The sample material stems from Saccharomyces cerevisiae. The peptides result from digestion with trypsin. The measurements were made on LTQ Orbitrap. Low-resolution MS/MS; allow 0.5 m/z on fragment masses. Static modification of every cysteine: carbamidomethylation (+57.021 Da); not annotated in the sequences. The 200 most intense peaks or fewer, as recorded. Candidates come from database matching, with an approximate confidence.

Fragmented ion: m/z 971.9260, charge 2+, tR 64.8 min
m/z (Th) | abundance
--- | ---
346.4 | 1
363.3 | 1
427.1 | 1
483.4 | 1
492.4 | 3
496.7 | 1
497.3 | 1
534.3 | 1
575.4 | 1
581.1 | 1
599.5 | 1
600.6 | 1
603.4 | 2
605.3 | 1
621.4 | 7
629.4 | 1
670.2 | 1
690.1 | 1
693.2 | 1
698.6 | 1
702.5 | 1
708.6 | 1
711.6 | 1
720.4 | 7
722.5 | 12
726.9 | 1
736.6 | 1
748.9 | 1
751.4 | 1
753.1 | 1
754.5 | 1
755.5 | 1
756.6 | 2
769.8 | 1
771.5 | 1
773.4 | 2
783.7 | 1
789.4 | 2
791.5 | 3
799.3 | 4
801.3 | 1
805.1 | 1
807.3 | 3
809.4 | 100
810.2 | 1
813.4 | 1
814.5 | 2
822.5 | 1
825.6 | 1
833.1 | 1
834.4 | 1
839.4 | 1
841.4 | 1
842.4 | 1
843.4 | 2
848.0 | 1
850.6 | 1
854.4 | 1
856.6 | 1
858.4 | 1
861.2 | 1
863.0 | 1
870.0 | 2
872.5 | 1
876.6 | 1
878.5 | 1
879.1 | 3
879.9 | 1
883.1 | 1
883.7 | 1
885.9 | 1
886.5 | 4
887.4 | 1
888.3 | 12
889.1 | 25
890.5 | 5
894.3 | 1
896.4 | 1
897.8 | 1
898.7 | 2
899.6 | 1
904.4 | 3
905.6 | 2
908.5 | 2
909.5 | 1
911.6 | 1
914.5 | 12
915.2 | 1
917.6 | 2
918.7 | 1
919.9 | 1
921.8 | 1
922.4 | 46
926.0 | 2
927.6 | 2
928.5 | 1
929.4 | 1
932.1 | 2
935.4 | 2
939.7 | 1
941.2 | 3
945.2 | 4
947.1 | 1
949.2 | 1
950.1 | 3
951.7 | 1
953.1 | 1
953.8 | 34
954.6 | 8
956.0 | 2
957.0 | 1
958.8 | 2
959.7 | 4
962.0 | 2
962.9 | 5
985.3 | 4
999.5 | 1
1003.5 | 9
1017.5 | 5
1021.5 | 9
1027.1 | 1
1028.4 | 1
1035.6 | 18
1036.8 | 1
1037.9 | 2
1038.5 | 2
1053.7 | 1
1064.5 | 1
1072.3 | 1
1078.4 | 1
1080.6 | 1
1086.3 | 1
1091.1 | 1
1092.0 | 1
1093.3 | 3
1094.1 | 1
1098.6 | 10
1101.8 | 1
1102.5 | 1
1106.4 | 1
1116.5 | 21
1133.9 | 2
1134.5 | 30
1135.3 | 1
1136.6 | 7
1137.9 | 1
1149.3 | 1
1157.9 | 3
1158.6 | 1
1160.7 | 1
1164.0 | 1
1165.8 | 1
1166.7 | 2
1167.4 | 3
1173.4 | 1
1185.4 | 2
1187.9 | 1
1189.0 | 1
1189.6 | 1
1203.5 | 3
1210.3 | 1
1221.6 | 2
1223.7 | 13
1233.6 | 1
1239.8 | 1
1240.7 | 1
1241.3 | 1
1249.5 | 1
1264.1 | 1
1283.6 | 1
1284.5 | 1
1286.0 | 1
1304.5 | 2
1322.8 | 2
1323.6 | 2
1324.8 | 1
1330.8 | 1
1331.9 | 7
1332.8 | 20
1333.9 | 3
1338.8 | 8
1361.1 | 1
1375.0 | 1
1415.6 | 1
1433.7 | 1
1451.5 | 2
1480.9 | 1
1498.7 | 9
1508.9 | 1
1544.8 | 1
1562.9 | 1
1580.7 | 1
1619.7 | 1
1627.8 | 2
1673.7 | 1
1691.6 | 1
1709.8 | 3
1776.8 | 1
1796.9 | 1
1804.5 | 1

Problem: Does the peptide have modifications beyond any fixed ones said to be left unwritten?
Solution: No reportable modification.

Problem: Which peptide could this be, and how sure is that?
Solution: VSEECDSTLISTEEESK
Probability: 0.99
Alternative assignments: none found

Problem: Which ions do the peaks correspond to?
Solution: 492.4 y4, 621.4 y5, 722.5 y6, 809.4 y7, 922.4 y8, 1035.6 y9, 1136.6 y10, 1223.7 y11, 1338.8 y12, 1498.7 y13, 879.1 y15^2, 720.4 b6, 807.3 b7, 908.5 b8, 1021.5 b9, 1134.5 b10, 1221.6 b11, 1709.8 b15, 791.5 y7-H2O, 870.0 y15-H2O^2, 890.5 b8-H2O, 1003.5 b9-H2O, 1116.5 b10-H2O, 1203.5 b11-H2O, 909.5 b8 13C